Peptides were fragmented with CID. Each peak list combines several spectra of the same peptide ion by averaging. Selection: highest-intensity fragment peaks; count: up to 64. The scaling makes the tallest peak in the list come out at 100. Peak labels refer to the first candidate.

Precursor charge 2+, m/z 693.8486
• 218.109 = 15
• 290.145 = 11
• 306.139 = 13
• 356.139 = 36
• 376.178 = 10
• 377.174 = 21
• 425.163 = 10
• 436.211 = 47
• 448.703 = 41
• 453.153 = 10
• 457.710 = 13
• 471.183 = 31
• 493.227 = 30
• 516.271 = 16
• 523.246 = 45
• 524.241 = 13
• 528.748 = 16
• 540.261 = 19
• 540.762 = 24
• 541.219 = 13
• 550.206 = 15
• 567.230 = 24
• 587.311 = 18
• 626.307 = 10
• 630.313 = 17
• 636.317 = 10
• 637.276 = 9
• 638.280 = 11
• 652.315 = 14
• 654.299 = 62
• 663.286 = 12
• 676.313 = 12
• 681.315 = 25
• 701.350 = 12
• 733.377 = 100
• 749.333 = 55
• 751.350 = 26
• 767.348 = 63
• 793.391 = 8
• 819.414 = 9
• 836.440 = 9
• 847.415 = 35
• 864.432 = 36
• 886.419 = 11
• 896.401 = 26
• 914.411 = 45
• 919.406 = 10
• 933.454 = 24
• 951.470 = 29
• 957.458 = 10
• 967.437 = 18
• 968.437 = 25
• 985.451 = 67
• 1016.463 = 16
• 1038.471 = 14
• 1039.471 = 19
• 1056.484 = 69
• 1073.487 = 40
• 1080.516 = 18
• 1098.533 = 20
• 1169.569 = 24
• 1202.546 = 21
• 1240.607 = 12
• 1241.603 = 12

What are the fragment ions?
* 218.109 = y2 +AQ
* 436.211 = y4 +FA
* 523.246 = y5 +S
* 636.317 = y6 +L
* 733.377 = y7 +P
* 847.415 = y8 +N
* 1202.546 = y11 +PEE
* 540.261 = b5
* 654.299 = b6 +N
* 751.350 = b7 +P
* 864.432 = b8 +L
* 951.470 = b9 +S
* 1098.533 = b10 +F
* 1169.569 = b11 +A
* 1240.607 = b12 +A
* 637.276 = b6-NH3
* 933.454 = b9-H2O
* 1080.516 = b10-H2O
* 626.307 = a6
* 836.440 = a8
* 290.145 = internal FAA
* 306.139 = internal SFA
* 356.139 = internal PEE
* 377.174 = internal SFAA
* 516.271 = internal PLSFA
* 567.230 = internal PEENP
* 587.311 = internal PLSFAA
* 524.241 = y5 isotope
* 1241.603 = b12 isotope

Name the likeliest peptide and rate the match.
ALPEENPLSFAAQ (0.99)

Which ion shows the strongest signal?
m/z: 733.377 | Ion: y7 | Description: the last 7 residues (PLSFAAQ), charge 1+